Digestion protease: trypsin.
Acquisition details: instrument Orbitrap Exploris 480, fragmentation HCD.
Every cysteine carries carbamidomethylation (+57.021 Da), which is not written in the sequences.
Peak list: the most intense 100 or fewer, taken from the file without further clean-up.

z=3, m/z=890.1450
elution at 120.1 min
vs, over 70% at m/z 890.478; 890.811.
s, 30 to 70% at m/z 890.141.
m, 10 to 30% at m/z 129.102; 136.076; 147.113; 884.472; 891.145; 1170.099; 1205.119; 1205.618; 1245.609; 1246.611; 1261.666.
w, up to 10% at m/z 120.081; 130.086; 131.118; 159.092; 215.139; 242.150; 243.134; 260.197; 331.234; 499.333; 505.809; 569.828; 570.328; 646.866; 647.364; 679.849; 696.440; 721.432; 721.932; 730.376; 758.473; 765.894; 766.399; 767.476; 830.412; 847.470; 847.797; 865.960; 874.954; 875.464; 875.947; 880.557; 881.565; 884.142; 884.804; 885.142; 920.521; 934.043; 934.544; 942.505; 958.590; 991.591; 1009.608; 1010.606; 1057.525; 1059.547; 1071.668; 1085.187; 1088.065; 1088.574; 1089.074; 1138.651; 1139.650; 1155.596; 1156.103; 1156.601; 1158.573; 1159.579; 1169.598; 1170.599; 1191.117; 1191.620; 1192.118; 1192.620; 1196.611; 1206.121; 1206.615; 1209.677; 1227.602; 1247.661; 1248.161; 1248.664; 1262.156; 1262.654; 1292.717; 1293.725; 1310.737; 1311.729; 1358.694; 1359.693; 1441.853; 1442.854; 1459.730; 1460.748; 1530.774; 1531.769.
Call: EIARLLALEEATLSTDLQQGYALK, carrying a sodium ion in place of a proton (+21.982 Da) at an undetermined site
P(correct): 90%
Observed mass: 2667.413 Da
Annotated peaks:
129.102  y1-H2O
130.086  y1-NH3
136.076  Imm-Y
147.113  y1
215.139  a2
242.150  LQ internal
243.134  b2
260.197  y2
331.234  y3
569.828  b10²⁺
570.328  b10²⁺ M+1
646.866  b12-H2O²⁺
647.364  b12-H2O²⁺ M+1
679.849  y12²⁺
696.440  b6
730.376  y13²⁺
765.894  y14²⁺
766.399  y14²⁺ M+1
767.476  b7
830.412  y15²⁺
865.960  b16-H2O²⁺
874.954  b16²⁺
880.557  b8
881.565  b8 M+1
884.142  p-H2O³⁺
884.472  p-NH3³⁺
884.804  p-NH3³⁺ M+1
885.142  p-NH3³⁺ M+2
890.141  p³⁺
890.478  p³⁺ M+1
890.811  p³⁺ M+2
891.145  p³⁺ M+3
920.521  y8
991.591  b9-H2O
1009.608  b9
1010.606  b9 M+1
1057.525  y9
1059.547  b19²⁺
1088.065  b20²⁺
1088.574  b20²⁺ M+1
1089.074  b20²⁺ M+2
1138.651  b10
1139.650  b10 M+1
1158.573  y10
1159.579  y10 M+1
1169.598  b21²⁺
1170.099  b21²⁺ M+1
1170.599  b21²⁺ M+2
1196.611  b22-NH3²⁺
1205.119  b22²⁺
1205.618  b22²⁺ M+1
1206.121  b22²⁺ M+2
1206.615  b22²⁺ M+3
1209.677  b11
1227.602  y11-H2O
1245.609  y11
1246.611  y11 M+1
1261.666  b23²⁺
1292.717  b12-H2O
1293.725  b12-H2O M+1
1310.737  b12
1311.729  b12 M+1
1358.694  y12
1359.693  y12 M+1
1459.730  y13
1530.774  y14
1531.769  y14 M+1